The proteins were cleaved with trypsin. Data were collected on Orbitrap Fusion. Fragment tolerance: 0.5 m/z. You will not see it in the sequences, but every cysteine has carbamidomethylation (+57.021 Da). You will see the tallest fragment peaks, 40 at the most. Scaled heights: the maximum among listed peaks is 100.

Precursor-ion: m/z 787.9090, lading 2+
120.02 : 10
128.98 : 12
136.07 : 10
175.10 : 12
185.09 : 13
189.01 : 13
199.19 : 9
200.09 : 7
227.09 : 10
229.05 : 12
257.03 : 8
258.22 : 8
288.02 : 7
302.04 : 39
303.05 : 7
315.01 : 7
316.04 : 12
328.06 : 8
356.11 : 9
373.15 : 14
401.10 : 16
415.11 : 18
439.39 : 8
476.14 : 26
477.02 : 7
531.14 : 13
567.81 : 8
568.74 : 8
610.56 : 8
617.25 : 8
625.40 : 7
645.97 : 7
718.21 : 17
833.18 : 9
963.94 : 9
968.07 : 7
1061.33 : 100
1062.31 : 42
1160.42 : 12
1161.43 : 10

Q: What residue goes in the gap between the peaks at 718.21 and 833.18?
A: The spacing comes out at 114.97. That corresponds to aspartate (D), residue mass 115.03.

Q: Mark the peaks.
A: 120.02: F immonium; 175.10: y1; 189.01: b2; 302.04: b3; 415.11: b4; 476.14: y4; 477.02: y4 13C; 531.14: y9++; 718.21: y6; 833.18: y7; 1061.33: y9; 1062.31: y9 13C; 1160.42: y10; 1161.43: y10 13C

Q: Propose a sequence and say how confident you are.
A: GMIIVPMDLEPGFR
Conf.: 99%

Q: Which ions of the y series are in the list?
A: y1, y4, y6, y7, y9 and y10.

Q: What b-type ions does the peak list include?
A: b2, b3 and b4.

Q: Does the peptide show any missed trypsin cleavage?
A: No.